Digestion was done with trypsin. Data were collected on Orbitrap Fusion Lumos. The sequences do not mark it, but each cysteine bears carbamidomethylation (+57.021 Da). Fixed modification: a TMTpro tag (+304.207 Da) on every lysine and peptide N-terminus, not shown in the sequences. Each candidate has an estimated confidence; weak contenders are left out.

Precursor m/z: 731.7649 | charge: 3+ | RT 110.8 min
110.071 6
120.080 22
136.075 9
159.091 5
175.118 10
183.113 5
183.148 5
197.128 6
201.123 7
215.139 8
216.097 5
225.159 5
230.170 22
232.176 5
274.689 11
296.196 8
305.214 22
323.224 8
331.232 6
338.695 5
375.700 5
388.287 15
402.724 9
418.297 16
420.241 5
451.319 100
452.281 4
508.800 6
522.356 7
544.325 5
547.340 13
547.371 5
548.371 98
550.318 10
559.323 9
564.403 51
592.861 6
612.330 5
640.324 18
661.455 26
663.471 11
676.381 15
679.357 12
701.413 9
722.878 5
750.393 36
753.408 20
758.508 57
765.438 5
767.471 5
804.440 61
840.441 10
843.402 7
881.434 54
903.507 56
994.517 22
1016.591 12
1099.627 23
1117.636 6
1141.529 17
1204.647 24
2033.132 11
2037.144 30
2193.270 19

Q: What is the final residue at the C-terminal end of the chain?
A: Lysine, i.e. K.

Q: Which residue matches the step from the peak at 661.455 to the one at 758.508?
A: The peaks are 97.053 apart, matching proline (P) with residue mass 97.053.

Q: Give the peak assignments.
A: 451.32 y1 | 564.40 y2 | 661.46 y3 | 331.23 y3^2 | 758.51 y4 | 679.36 b4 | 750.39 b5 | 881.43 b6 | 994.52 b7 | 547.37 y2-17 | 2193.27 precursor | 216.10 int. SAG | 305.21 intact tag

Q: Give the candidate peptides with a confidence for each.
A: ASTN[Deamidated]AMLISAGLPPLK
Confidence: 0.95
Could also be: n/a

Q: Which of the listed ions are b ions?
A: b4, b5, b6 and b7.

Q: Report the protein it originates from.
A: ATP-dependent RNA helicase DHX15 (Dhx15, O35286), residues 63 to 78.

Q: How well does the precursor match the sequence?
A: The calculated value is m/z 731.7651, and the resulting error is -0.3 ppm.